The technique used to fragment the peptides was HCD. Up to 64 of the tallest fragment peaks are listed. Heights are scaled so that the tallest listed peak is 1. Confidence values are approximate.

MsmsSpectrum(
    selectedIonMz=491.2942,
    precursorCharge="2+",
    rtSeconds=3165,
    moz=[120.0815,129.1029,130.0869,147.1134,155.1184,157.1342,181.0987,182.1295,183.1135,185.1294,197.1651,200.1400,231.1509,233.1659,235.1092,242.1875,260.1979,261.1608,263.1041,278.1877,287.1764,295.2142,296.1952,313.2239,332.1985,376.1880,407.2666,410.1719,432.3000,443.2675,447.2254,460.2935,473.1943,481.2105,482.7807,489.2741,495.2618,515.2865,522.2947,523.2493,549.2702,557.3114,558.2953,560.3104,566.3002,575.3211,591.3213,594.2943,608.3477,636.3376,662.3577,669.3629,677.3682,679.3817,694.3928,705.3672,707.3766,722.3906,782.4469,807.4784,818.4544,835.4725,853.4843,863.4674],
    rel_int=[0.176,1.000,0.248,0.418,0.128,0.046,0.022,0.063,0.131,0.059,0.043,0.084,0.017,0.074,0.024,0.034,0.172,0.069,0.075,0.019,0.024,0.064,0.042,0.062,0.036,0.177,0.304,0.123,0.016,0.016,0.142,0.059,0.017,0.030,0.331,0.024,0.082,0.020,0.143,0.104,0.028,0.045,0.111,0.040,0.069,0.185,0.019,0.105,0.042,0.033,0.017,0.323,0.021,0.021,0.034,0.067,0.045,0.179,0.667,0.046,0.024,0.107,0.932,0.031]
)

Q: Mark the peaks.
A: 147.1134 y1; 260.1979 y2; 407.2666 y3; 522.2947 y4; 669.3629 y5; 782.4469 y6; 853.4843 y7; 200.1400 b2; 313.2239 b3; 460.2935 b4; 575.3211 b5; 722.3906 b6; 835.4725 b7; 129.1029 y1-H2O; 130.0869 y1-NH3; 242.1875 y2-H2O; 182.1295 b2-H2O; 183.1135 b2-NH3; 295.2142 b3-H2O; 296.1952 b3-NH3; 443.2675 b4-NH3; 557.3114 b5-H2O; 558.2953 b5-NH3; 705.3672 b6-NH3; 818.4544 b7-NH3; 432.3000 a4; 694.3928 a6; 807.4784 a7; 482.7807 precursor-NH3++; 157.1342 internal AL-CO; 185.1294 internal AL; 233.1659 internal LF-CO; 235.1092 internal FD-CO; 261.1608 internal LF; 263.1041 internal FD; 332.1985 internal ALF; 376.1880 internal LFD; 410.1719 internal FDF; 447.2254 internal ALFD; 120.0815 imm(F)

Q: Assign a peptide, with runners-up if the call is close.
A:
* KALFDFLK (0.99)

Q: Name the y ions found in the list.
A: y1, y2, y3, y4, y5, y6 and y7.

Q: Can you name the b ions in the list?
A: b2, b3, b4, b5, b6 and b7.